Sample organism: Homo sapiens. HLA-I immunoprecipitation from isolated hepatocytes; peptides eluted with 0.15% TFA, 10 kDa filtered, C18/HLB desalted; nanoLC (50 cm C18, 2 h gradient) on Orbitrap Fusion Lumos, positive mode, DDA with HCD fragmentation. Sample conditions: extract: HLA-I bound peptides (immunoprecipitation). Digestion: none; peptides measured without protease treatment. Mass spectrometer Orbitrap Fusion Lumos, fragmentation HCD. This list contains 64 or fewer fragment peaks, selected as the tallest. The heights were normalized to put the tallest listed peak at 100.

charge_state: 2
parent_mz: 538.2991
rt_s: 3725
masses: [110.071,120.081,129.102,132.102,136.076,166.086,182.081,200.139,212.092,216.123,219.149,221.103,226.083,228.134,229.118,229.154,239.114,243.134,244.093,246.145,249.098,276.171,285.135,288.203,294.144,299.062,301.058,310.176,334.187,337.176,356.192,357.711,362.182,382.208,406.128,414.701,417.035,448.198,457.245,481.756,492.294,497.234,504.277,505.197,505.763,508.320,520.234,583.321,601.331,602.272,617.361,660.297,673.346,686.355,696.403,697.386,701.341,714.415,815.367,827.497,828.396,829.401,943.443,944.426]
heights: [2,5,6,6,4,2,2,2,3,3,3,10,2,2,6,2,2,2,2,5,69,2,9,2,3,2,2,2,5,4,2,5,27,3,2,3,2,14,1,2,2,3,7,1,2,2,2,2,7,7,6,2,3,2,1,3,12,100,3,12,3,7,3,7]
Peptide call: [Gln->pyro-Glu]-QHLPLSERI
P(correct): 99%
Chemical formula: C48H78N14O14; Calculated monoisotopic mass: 1074.5822 Da; Error: +1.4 ppm; Protein match: Heterogeneous nuclear ribonucleoprotein U-like protein 1 (HNRNPUL1, Q9BUJ2); Position in protein: 401-409; Measured neutral mass: 1074.584 Da; Order taken from the database: Q1-H2, S6-E7
Labelled peaks: imm. H (110.071); y1 (132.102); a2 (221.103); b2 (249.098); y2 (288.203); a3 (334.187); y6++ (357.711); b3 (362.182); y4 (504.277); int(PLSER) (583.321); y5 (617.361); y6-H2O (696.403); y6-NH3 (697.386); y6 (714.415); y7 (827.497)